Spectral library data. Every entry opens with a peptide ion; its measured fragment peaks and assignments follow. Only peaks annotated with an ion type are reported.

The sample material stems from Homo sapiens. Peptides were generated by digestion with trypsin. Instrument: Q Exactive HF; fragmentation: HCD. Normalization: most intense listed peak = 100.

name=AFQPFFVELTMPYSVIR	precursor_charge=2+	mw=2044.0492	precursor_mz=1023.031
m/z | Abund | ion
120.081 | 48 | immonium F
136.076 | 13 | immonium Y
175.119 | 17 | y1
191.118 | 42 | a2
217.134 | 31 | int(PF-CO)
219.113 | 31 | b2
219.149 | 6 | int(FV-CO)
226.119 | 5 | int(QP)
229.119 | 5 | int(VE)
245.129 | 49 | int(PF)
247.144 | 7 | int(FV)
267.150 | 8 | int(FF-CO)
276.134 | 12 | int(FQ)
288.204 | 5 | y2
295.144 | 6 | int(FF)
347.171 | 19 | b3
373.187 | 7 | int(FQP)
376.187 | 6 | int(FVE)
392.197 | 51 | int(PFF)
620.307 | 18 | int(PFFVE)
717.394 | 8 | y6-NH3
733.397 | 9 | int(PFFVEL)
734.419 | 82 | y6
738.365 | 5 | b6
837.427 | 5 | b7
865.461 | 46 | y7
904.974 | 15 | y15-H2O++
966.507 | 77 | y8
1079.594 | 55 | y9
1190.629 | 8 | y10-H2O
1208.635 | 100 | y10
1307.705 | 68 | y11
1454.772 | 51 | y12
1601.839 | 17 | y13
1698.896 | 95 | y14
$$$$
Chance of being right: 0.99

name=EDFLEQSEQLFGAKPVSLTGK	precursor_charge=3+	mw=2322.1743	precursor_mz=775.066
m/z | Abund | ion
120.081 | 100 | immonium F
129.102 | 30 | y1-H2O
130.086 | 6 | y1-NH3
147.113 | 15 | y1
186.123 | 6 | y2-H2O
187.107 | 7 | y2-NH3
201.123 | 13 | y4-NH3++
204.134 | 18 | y2
215.138 | 13 | int(LT)
217.081 | 15 | a2
227.065 | 22 | b2-H2O
233.165 | 18 | int(FL-CO)
240.098 | 12 | int(EQ-H2O)
243.135 | 17 | int(LE)
245.077 | 62 | b2
258.108 | 11 | int(EQ)
261.159 | 13 | int(FL)
263.102 | 6 | int(DF)
305.181 | 20 | y3
327.128 | 9 | int(EQS-H2O)
345.140 | 18 | int(EQS)
371.192 | 6 | int(LEQ)
374.134 | 16 | b3-H2O
392.144 | 37 | b3
473.199 | 6 | int(QSEQ)
487.217 | 7 | b4-H2O
505.298 | 13 | y5
683.406 | 6 | y7-H2O
701.417 | 49 | y7
781.427 | 24 | y15++
829.508 | 9 | y8
836.450 | 7 | y16-H2O++
836.950 | 17 | y16-NH3++
900.550 | 7 | y9
900.975 | 8 | y17-H2O++
901.477 | 11 | y17-NH3++
909.988 | 18 | y17++
957.568 | 39 | y10
966.514 | 7 | y18++
1104.638 | 40 | y11
1217.729 | 13 | y12
$$$$
Chance of being right: 0.99